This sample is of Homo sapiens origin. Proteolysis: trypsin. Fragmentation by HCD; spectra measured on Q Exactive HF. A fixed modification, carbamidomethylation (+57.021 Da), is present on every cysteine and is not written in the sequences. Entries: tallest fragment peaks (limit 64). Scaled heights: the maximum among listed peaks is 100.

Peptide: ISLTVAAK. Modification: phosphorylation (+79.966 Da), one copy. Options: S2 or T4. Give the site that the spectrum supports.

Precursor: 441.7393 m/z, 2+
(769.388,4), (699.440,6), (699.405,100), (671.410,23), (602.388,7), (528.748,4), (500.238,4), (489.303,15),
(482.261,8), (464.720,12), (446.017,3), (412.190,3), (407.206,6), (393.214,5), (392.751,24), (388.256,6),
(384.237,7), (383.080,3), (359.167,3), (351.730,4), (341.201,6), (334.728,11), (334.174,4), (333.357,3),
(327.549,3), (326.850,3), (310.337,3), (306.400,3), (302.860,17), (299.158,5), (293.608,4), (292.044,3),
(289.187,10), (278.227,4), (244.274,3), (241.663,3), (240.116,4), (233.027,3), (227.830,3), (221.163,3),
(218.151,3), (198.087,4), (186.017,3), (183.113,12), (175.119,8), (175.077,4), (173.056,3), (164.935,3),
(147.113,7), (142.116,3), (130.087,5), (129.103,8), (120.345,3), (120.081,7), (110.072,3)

y5 at 489.303 and y6 at 602.388 will fit S2 but will not fit T4. Modification site S2, peptide IS(ph)LTVAAK.

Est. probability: 99%
Identified fragments: y1-18 = 129.10, y1-17 = 130.09, y1 = 147.11, b2-98 = 183.11, y2 = 218.15, y3 = 289.19, y4 = 388.26, p-98(2+) = 392.75, y5 = 489.30, y6 = 602.39, y7-98 = 671.41, y7 = 769.39